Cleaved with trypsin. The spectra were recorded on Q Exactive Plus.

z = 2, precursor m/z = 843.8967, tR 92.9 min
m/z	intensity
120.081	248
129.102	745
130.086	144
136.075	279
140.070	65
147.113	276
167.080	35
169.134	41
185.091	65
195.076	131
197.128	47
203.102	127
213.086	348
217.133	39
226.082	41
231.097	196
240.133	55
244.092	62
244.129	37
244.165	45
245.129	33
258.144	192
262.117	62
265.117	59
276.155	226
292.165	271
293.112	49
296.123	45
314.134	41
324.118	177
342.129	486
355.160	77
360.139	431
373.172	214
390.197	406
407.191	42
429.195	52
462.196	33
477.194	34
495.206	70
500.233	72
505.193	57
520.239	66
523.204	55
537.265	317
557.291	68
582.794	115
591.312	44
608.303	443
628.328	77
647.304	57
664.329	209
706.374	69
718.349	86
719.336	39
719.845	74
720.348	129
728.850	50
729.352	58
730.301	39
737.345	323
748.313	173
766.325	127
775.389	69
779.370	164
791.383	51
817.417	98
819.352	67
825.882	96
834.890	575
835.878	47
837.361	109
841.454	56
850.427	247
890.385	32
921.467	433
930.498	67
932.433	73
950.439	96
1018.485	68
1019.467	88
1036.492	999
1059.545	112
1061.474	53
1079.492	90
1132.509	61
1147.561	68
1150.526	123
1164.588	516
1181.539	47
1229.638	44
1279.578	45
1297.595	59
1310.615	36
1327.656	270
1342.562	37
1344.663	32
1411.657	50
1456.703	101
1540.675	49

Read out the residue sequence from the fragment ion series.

With a charge of 2+, the precursor at m/z 843.8967 amounts to 1685.779 Da as a neutral molecule.

y ions, from the C-terminus, starting at water plus a proton (19.018):
y1 147.113: +128.095 = K
y2 276.155: +129.042 = E
y3 390.197: +114.042 = N
y4 537.265: +147.068 = F
y5 608.303: +71.038 = A
y6 737.345: +129.042 = E
y7 850.427: +113.082 = L/I
y8 921.467: +71.040 = A
y9 1036.492: +115.025 = D
y10 1164.588: +128.096 = K
y11 1327.656: +163.068 = Y
y12 1456.703: +129.047 = E
What remains between the final y ion and the whole peptide (MH+)? 230.08 = a gap (could be E + T, in either order)

From a start of one proton (1.007), the b ions read from the N-terminal end:
b2 231.097: +230.090 = a gap (could be E + T, or M + V, in either order)
b3 360.139: +129.042 = E
b4 523.204: +163.065 = Y
b6 766.325: +243.121 = a gap (could be D + K, or R + S, in either order)
b7 837.361: +71.036 = A
b8 950.439: +113.078 = L/I
b9 1079.492: +129.053 = E
b10 1150.526: +71.034 = A
b11 1297.595: +147.069 = F
b13 1540.675: +243.080 = a gap (could be D + Q, or E + N, in either order)
Gap from the last b ion to MH+ - H2O: 128.10 = K

Sequence with mass gaps: (230.090 Da)EYKDALEAFNEK. Any L could be I.

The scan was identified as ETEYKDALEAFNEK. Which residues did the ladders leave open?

The gap of 230.090 is ET, calculated 230.090.
Whole peptide: calculated 1685.778 Da, measured 1685.779.

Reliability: confident
Peak labels: 120.08 imm F | 129.10 y1-H2O | 130.09 y1-NH3 | 136.08 imm Y | 147.11 y1 | 203.10 a2 | 213.09 b2-H2O | 226.08 internal NE-H2O | 231.10 b2 | 244.09 internal NE | 244.13 internal KD | 258.14 y2-H2O | 262.12 internal FN | 265.12 internal EY-CO | 276.16 y2 | 292.17 internal YK | 293.11 internal EY | 342.13 b3-H2O | 360.14 b3 | 373.17 y3-NH3 | 390.20 y3 | 407.19 internal YKD | 429.20 internal DALE | 462.20 internal EAFN | 495.21 a4 | 505.19 b4-H2O | 520.24 y4-NH3 | 523.20 b4 | 537.27 y4 | 582.79 y10++ | 608.30 y5 | 664.33 y11++ | 719.34 y6-H2O | 719.85 y12-H2O++ | 720.35 y12-H2O++ iso1 | 728.85 y12++ | 729.35 y12++ iso1 | 737.35 y6 | 748.31 b6-H2O | 766.33 b6 | 779.37 y13++ | 819.35 b7-H2O | 834.89 precursor-H2O++ | 837.36 b7 | 850.43 y7 | 921.47 y8 | 932.43 b8-H2O | 950.44 b8 | 1018.49 y9-H2O | 1019.47 y9-NH3 | 1036.49 y9 | 1061.47 b9-H2O | 1079.49 b9 | 1132.51 b10-H2O | 1147.56 y10-NH3 | 1150.53 b10 | 1164.59 y10 | 1279.58 b11-H2O | 1297.60 b11 | 1310.62 y11-NH3 | 1327.66 y11 | 1456.70 y12 | 1540.68 b13
Likely interfering peptide: TAGNDGLELVANDSGVR [z=2] - 718.35 y7 | 817.42 y8 | 930.50 y9 | 1059.55 y10